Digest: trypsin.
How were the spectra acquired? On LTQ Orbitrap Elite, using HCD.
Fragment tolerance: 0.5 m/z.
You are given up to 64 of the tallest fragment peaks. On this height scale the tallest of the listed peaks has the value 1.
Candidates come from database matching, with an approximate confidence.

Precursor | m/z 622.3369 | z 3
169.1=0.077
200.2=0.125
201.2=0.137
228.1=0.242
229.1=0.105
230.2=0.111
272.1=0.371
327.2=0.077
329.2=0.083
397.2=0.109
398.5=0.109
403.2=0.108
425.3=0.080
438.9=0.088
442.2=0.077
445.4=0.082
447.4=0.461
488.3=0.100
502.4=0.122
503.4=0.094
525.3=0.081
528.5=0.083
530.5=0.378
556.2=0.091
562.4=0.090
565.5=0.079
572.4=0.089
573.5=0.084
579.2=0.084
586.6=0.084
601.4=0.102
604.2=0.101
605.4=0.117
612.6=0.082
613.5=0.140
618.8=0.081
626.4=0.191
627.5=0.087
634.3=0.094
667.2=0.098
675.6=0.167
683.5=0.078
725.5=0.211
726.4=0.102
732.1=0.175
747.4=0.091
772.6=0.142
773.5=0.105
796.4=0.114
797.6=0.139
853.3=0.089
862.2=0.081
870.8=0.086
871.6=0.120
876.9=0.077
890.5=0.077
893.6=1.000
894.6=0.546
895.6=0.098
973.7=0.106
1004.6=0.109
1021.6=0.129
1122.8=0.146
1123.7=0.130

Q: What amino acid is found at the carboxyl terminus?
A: Residue: lysine (K).

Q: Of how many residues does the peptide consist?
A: Residues: 17.

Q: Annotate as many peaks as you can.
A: 397.2 -> y3+ +HIK; 525.3 -> y4+ +Q; 626.4 -> y5+ +T; 725.5 -> y6+ +V; 796.4 -> y7+ +A; 893.6 -> y8+ +P; 447.4 -> y8++; 1021.6 -> y9+ +Q; 675.6 -> y12++ +NLT; 732.1 -> y13++ +L; 797.6 -> y14++ +M; 862.2 -> y15++ +E; 272.1 -> b3+ +AAE; 403.2 -> b4+ +M; 488.3 -> a5+ or y13+++; 627.5 -> y5+ M+1; 894.6 -> y8+ M+1

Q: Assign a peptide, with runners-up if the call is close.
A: AAEMLNLTQPAVTQHIK (99%)

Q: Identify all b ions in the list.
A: b3 and b4.